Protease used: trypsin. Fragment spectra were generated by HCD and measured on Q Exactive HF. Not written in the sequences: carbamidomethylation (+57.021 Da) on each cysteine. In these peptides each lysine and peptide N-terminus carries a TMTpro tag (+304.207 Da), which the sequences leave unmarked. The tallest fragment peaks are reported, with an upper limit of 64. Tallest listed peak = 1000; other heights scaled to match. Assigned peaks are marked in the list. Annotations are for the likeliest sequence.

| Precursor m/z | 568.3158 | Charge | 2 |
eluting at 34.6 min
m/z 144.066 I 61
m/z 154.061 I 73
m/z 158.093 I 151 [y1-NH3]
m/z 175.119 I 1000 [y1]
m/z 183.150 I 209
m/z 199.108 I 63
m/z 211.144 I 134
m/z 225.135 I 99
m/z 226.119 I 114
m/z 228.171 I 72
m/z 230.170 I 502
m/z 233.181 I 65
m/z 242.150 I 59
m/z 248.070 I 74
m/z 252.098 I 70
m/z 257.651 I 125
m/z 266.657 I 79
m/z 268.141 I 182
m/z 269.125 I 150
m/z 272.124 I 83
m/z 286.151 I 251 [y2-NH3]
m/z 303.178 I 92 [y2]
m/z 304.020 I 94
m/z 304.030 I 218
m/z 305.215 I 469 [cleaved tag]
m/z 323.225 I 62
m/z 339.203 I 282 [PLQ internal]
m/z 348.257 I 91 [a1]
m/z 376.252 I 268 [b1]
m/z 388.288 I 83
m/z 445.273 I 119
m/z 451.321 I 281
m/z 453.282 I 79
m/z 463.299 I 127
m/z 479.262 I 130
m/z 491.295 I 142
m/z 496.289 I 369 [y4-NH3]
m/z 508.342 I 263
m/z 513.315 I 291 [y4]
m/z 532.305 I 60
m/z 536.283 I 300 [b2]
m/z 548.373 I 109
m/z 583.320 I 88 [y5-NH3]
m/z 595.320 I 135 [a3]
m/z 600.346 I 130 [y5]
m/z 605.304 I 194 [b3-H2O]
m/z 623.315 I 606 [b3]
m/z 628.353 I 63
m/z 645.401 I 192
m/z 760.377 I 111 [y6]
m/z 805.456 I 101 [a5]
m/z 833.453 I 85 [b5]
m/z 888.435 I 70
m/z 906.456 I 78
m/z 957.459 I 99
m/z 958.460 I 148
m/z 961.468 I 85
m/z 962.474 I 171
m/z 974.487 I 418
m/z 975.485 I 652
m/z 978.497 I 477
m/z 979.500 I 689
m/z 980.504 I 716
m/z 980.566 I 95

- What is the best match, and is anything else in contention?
  ACSPLQR (0.98)

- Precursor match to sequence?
  +2.7 ppm, based on a calculated m/z of 568.3143.

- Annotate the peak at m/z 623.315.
  The ion b3 gives the peak at m/z 623.315; it corresponds to the first 3 residues (ACS), charge 1+.

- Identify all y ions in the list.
  y1, y2, y4, y5 and y6.